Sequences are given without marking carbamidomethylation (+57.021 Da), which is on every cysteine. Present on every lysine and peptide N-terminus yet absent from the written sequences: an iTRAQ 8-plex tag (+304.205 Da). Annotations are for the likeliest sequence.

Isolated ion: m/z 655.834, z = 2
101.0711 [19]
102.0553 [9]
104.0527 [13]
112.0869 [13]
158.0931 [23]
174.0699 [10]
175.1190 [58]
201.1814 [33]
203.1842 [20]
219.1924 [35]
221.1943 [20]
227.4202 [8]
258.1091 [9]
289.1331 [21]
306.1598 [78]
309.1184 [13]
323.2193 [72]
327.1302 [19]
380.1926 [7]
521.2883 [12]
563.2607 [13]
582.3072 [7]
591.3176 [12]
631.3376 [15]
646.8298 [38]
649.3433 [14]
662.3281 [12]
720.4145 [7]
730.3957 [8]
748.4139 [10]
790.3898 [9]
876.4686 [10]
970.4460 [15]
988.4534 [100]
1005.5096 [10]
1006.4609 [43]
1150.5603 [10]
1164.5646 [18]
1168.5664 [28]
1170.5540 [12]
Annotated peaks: 175.1190 = y(1) +R | 306.1598 = y(2) +M | 563.2607 = y(4) +QE | 662.3281 = y(5) +V | 790.3898 = y(6) +Q | 521.2883 = b(2) +ES | 649.3433 = b(3) +Q | 748.4139 = b(4) +V | 876.4686 = b(5) +Q | 1005.5096 = b(6) +E | 158.0931 = y(1)-NH3 | 289.1331 = y(2)-NH3 | 631.3376 = b(3)-H2O | 730.3957 = b(4)-H2O | 720.4145 = a(4) | 646.8298 = precursor-H2O++ | 101.0711 = immonium Q | 102.0553 = immonium E | 104.0527 = immonium M | 112.0869 = immonium R-NH3
Shortlist:
1. ESQVQEMR (confidence 0.99)
Modified residues: only the fixed ones; Explained intensity: 44%; Cleavages seen: 6 of 7; Order not fixed by the main ion series: E1-S2

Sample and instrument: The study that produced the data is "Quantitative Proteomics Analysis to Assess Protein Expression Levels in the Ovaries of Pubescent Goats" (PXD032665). The sample under study is from Capra hircus. Conditions of this sample: strain: Anhui white goat; material: ovary; itraq mix: prepubertal and pubertal ovaries. Proteolytic enzyme: trypsin. Mass spectrometer used: Q Exactive HF.